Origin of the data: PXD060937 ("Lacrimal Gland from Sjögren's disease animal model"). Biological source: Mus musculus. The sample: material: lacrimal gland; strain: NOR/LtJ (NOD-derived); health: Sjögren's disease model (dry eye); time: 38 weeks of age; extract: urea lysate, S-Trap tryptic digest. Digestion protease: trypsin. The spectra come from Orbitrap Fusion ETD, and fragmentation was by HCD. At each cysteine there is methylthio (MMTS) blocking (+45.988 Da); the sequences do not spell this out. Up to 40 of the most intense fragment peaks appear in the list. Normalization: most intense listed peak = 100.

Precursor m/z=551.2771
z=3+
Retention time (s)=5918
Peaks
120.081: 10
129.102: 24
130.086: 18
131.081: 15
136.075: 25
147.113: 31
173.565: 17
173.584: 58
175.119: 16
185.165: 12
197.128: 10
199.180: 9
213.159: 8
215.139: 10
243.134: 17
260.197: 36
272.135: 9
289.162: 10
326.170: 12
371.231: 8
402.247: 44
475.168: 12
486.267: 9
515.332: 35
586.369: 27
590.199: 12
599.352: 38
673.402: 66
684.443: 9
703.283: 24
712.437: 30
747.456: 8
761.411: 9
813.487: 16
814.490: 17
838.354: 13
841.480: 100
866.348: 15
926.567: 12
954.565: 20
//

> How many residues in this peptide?
A total of 14 residues.

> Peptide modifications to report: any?
None to report.

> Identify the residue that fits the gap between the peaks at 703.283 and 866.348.
For a gap of 163.065, the match is tyrosine (Y), with residue mass 163.063.

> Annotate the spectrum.
673.402: y6
402.247: y3
515.332: y4
586.369: y5
136.075: imm(Y)
703.283: b6
175.119: y1
866.348: b7
838.354: a7
475.168: PCVE internal
590.199: PCVED internal
289.162: y2
272.135: y2-17

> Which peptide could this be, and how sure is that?
LPCVEDYLSAILNR
Confidence: 99%

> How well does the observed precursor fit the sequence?
Since the calculated m/z is 551.2776, the error works out to -0.9 ppm.